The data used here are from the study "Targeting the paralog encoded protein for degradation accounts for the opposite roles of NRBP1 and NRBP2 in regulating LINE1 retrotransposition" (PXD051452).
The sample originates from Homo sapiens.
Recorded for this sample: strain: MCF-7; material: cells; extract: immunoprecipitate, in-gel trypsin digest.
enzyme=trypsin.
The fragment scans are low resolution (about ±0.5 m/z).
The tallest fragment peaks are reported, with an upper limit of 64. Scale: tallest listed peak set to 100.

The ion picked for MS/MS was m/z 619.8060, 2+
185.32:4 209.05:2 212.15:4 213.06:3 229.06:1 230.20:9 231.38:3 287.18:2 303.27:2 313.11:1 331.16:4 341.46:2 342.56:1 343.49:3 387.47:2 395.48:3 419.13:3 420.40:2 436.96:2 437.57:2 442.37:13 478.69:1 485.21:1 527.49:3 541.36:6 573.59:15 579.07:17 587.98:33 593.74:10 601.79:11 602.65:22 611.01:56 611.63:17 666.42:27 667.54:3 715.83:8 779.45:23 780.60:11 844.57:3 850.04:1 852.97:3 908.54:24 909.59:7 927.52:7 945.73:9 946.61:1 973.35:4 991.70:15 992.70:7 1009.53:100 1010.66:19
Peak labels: 579.07 [y4]; 666.42 [y5]; 779.45 [y6]; 908.54 [y7]; 1009.53 [y8]; 230.20 [b2]; 331.16 [b3]; 573.59 [b5]; 419.13 [y3-NH3]; 212.15 [b2-H2O]; 442.37 [b4-H2O]; 611.01 [prec-H2O^2+]; 667.54 [y5 M+1]; 780.60 [y6 M+1]; 909.59 [y7 M+1]; 1010.66 [y8 M+1]
Best match: TKTEISE[Methyl]M[Oxidation]NR, probability 85%
Modifications: methylation on E7 and oxidation on M8
Calculated monoisotopic mass: 1237.5973 Da
Error: +0.2 ppm
Explained intensity: 63%
Bonds covered: 5 of 9
From protein: Keratin, type II cytoskeletal 8 (KRT8, P05787)
Stretches of unproven order: T1-K2, E7-R10